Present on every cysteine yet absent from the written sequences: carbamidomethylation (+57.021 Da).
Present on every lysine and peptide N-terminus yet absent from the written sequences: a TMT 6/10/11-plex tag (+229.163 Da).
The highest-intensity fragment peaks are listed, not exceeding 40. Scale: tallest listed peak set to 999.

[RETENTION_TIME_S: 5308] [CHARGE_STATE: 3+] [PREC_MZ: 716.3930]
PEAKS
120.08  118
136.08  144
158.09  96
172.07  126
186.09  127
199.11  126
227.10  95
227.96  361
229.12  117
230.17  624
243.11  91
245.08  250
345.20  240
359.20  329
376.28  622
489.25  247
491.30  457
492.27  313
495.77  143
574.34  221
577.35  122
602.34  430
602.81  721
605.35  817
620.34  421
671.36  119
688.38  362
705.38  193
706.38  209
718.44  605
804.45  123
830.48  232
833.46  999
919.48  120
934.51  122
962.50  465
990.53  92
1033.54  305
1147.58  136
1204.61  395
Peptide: DFLLDEANGLLPEDK
Reliability: firm
Monoisotopic mass: 2146.1563 Da; Bond coverage: 14 of 14; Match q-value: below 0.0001; Observed mass: 2146.157 Da
Assignments: 833.46 [b5], 605.35 [b3], 230.17 [intact tag], 376.28 [y1], 718.44 [b4], 962.50 [b6], 491.30 [y2], 602.34 [y3-H2O], 620.34 [y3], 1204.61 [b9], 359.20 [y4 2+], 492.27 [b2], 1033.54 [b7], 245.08 [DE internal], 345.20 [b1], 830.48 [y5], 1147.58 [b8], 186.09 [AN internal], 199.11 [PE-CO internal], 172.07 [NG internal], 577.35 [a3], 934.51 [a6], 120.08 [F immonium], 229.12 [LD internal], 158.09 [AN-CO internal], 227.10 [PE internal], 243.11 [ANG internal]

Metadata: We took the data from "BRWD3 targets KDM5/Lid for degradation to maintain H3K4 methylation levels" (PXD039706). This one is from Drosophila melanogaster. Sample conditions: material: embryos; time: 18-24 h after egg laying; extract: anti-HA immunoprecipitation; mixed conditions: BRWD3-HA IP and Oregon-R control IP, 3 replicates each. Cleaved with trypsin. Fragmentation: HCD; instrument: Orbitrap Fusion.